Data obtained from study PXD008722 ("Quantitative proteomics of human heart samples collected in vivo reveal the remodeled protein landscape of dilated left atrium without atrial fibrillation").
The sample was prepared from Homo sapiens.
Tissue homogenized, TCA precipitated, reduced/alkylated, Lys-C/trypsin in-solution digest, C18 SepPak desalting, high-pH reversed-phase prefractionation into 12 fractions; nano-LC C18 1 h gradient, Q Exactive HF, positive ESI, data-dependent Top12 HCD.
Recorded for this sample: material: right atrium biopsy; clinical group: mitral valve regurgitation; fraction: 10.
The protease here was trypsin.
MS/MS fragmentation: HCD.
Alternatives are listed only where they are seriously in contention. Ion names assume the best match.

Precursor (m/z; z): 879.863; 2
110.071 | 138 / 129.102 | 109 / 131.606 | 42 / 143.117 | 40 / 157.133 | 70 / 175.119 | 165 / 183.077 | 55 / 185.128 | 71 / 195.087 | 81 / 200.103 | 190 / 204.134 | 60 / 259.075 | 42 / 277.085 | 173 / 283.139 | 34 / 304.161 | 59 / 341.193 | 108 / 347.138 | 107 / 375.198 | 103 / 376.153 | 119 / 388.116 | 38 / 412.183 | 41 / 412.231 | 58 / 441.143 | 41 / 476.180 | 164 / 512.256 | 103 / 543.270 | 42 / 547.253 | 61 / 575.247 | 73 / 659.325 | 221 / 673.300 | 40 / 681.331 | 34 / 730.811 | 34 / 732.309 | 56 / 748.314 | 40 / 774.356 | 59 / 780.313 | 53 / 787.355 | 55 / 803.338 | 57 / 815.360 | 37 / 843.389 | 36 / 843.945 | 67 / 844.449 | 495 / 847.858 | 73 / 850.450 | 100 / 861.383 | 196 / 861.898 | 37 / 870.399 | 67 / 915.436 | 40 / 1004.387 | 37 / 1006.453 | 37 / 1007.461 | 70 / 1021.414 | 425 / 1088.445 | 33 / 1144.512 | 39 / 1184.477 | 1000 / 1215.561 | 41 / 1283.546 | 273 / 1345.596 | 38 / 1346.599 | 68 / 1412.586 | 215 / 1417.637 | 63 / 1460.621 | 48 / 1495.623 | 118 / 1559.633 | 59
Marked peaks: 175.119 (y1 +R) | 304.161 (y2 +E) | 375.198 (y3 +A) | 512.256 (y4 +H) | 659.325 (y5 +F) | 774.356 (y6 +D) | 861.383 (y7 +S) | 1021.414 (y8 +C[+57.0215]) | 1184.477 (y9 +Y) | 1283.546 (y10 +V) | 1412.586 (y11 +E) | 1559.633 (y12 +M[+15.9949]) | 780.313 (y12 2+) | 200.103 (b2 +AQ) | 347.138 (b3 +M[+15.9949]) | 476.180 (b4 +E) | 575.247 (b5 +V) | 1004.387 (y8-NH3) | 1495.623 (y12-CH4SO) | 748.314 (y12-CH4SO 2+) | 183.077 (b2-NH3) | 283.139 (b3-CH4SO) | 412.183 (b4-CH4SO) | 547.253 (a5) | 847.858 (p-CH4SO 2+) | 259.075 (int(M[+15.9949]E-H2O)) | 277.085 (int(M[+15.9949]E)) | 376.153 (int(M[+15.9949]EV)) | 110.071 (imm(H))
Top hit: AQM[+15.9949]EVYC[+57.0215]SDFHAER
Reliability: high
Modifications: oxidation on M3 and carbamidomethylation on C7 | Elemental formula: C73H107N21O26S2 | Theoretical neutral mass: 1757.7138 Da | Explained intensity: 65% | Bond coverage: 12 of 13 | Protein's organism: Homo sapiens